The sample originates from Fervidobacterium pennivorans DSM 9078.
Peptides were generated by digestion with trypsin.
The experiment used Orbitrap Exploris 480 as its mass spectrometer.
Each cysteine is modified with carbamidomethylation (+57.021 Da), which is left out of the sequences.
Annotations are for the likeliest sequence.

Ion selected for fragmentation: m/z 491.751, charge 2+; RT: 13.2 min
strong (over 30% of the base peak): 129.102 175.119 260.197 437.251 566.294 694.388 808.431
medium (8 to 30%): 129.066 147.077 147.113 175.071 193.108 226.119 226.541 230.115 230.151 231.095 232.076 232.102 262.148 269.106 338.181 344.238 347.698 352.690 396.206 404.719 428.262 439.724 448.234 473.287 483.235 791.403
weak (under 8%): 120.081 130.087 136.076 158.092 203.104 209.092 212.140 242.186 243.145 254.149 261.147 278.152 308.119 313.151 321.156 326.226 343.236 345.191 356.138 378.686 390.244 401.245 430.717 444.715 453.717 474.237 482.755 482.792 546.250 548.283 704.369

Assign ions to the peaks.
175.119 = y1 +R, 338.181 = y2 +Y, 437.251 = y3 +V, 566.294 = y4 +E, 694.388 = y5 +K, 347.698 = y5²⁺, 808.431 = y6 +N, 404.719 = y6²⁺, 448.234 = y7²⁺ +S, 175.071 = b2 +SS, 546.250 = b5 +NKE, 158.092 = y1-NH3, 321.156 = y2-NH3, 548.283 = y4-H2O, 791.403 = y6-NH3, 396.206 = y6-NH3²⁺, 439.724 = y7-NH3²⁺, 147.077 = a2, 483.235 = precursor-NH3²⁺, 243.145 = internal NK, 136.076 = imm(Y)

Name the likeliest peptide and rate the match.
SSNKEVYR
Posterior probability: 0.99

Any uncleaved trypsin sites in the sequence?
Missed cleavage count: 1; located after K4.

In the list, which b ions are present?
b2 and b5.